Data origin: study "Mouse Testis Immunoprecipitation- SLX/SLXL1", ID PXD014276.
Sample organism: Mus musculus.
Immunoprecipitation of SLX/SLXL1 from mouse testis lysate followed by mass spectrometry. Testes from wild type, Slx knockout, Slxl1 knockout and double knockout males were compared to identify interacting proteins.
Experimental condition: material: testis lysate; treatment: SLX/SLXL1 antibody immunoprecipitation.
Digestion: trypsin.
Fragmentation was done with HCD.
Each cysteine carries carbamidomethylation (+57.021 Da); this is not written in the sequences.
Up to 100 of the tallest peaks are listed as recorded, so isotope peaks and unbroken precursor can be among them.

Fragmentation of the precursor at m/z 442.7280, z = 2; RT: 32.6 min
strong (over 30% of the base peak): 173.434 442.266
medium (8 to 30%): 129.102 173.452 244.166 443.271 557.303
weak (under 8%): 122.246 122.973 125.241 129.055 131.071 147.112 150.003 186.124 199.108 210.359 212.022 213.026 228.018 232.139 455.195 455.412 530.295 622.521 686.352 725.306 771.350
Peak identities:
| m/z | ion |
|---|---|
| 232.139 | y2 |
| 557.303 | y5 |
| 686.352 | y6 |
| 199.108 | b2 |
Top hit: TPEPVEGR [probable]
Mods: none; Elemental formula: C37H61N11O14; Monoisotopic mass: 883.4399 Da; Precursor mass error: +1.7 ppm